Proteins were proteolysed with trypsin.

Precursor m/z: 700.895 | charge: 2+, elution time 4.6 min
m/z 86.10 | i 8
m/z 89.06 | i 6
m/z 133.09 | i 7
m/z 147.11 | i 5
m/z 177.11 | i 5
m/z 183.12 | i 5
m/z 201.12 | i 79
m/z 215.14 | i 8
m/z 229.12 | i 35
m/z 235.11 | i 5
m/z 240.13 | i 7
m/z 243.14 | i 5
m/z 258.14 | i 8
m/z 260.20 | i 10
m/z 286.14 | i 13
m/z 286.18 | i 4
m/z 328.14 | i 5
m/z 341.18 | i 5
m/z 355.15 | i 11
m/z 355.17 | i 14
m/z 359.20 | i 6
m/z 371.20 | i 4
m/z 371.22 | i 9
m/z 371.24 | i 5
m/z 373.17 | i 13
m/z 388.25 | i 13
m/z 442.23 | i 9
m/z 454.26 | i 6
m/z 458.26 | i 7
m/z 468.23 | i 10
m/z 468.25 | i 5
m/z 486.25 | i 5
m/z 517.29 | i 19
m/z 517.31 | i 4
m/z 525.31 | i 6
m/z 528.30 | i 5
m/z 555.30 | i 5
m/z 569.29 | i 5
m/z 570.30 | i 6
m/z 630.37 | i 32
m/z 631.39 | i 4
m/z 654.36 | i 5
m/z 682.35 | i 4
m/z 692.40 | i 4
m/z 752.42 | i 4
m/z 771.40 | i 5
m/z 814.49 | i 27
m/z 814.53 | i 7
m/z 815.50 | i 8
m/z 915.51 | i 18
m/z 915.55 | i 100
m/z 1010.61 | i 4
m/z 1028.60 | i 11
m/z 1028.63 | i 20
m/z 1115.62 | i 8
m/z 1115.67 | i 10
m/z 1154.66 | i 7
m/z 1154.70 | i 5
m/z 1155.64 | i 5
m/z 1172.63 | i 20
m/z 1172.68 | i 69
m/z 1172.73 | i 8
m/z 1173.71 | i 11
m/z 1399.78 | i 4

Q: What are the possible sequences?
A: DIGSLTLALEQLK
Probability correct: 99%

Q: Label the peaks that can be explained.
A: 147.11 -> y1, 201.12 -> a2, 215.14 -> int(LT), 229.12 -> b2, 258.14 -> a3, 260.20 -> y2, 286.14 -> b3, 286.18 -> int(TLA), 355.17 -> b4-H2O, 371.22 -> y3-NH3, 373.17 -> b4, 388.25 -> y3, 458.26 -> a5, 468.25 -> b5-H2O, 486.25 -> b5, 517.29 -> y4, 569.29 -> b6-H2O, 630.37 -> y5, 692.40 -> prec-NH3(2+), 771.40 -> b8, 814.49 -> y7, 915.55 -> y8, 1010.61 -> y9-H2O, 1028.63 -> y9, 1115.67 -> y10, 1154.66 -> y11-H2O, 1155.64 -> y11-NH3, 1172.68 -> y11

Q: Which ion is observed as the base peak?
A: m/z 915.55 represents y8, namely the last 8 residues (TLALEQLK), charge 1+.

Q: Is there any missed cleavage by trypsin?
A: No site was missed.

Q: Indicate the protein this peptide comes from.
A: Exodeoxyribonuclease 7 large subunit (xseA, O25039, Helicobacter pylori), residues 101 to 113.

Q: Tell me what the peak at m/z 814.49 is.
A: That peak, m/z 814.49, is y7: the last 7 residues (LALEQLK), charge 1+.